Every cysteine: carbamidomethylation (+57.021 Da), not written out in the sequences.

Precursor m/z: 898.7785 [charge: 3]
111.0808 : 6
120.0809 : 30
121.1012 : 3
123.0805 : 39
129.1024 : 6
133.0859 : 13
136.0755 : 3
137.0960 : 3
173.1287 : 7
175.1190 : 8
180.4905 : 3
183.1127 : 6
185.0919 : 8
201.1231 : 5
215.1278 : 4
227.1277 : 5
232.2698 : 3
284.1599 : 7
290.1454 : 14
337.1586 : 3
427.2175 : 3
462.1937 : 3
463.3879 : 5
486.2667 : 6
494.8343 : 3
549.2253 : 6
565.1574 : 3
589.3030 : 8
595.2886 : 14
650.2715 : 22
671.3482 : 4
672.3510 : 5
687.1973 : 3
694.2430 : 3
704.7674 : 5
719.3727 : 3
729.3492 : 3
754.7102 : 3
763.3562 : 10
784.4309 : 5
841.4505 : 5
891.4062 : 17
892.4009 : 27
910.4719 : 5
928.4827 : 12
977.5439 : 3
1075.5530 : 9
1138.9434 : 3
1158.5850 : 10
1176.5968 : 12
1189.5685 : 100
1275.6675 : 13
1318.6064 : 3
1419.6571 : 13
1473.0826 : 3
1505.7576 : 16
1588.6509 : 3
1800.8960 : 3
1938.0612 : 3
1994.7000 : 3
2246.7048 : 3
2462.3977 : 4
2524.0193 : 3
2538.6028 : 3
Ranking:
1. SRLEANLGSFTVTEPSIELTSGDDR: confident
Chemical formula: C113H184N32O44 | Mass error: -0.3 ppm | Cleavages seen: 17 of 24 | Precursor neutral mass: 2693.314 Da | Order not fixed by the main ion series: S1-E4, A5-N6, P15-I17, G22-D23
Ions assigned: y1+ at 175.1190; y2+ at 290.1454; y4+ at 462.1937; y5+ at 549.2253; y6+ at 650.2715; y7+ at 763.3562; y8+ at 892.4009; y11+ at 1189.5685; y11++ at 595.2886; y12+ at 1318.6064; y13+ at 1419.6571; b4+ at 486.2667; b6+ at 671.3482; b7+ at 784.4309; b8+ at 841.4505; b9+ at 928.4827; b10+ at 1075.5530; b11+ at 1176.5968; b12+ at 1275.6675; b14+ at 1505.7576; b9-H2O+ at 910.4719; b11-H2O+ at 1158.5850; internal TV-CO at 173.1287; internal TV-H2O at 183.1127; internal PS at 185.0919; internal TV at 201.1231; internal VTEP at 427.2175; Imm-F at 120.0809

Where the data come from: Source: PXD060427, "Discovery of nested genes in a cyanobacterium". Sampled organism(s): Synechocystis sp. PCC 6803. The study combined ribosome profiling and deep proteomics to identify nested genes in the cyanobacterium Synechocystis sp. PCC 6803. FLAG-tagged proteins, including nested-gene products and their host-gene products, with sfGFP-FLAG as control, were expressed from a rhamnose-inducible plasmid and subjected to anti-FLAG co-immunoprecipitation in triplicate. The sample: strain: PCC 6803; material: cells; genotype: wild type with plasmid pVZ322S expressing Slr1079-3xFLAG; treatment: bait: Slr1079-3xFLAG; time: 24 h after rhamnose induction; medium: CD medium (high-density cultivation); extract: anti-FLAG co-immunoprecipitation eluate. Peptides were generated by digestion with trypsin. The measurements were made on Q Exactive HF. Fragment m/z values are singly charged equivalents where a charge could be assigned, and as recorded otherwise.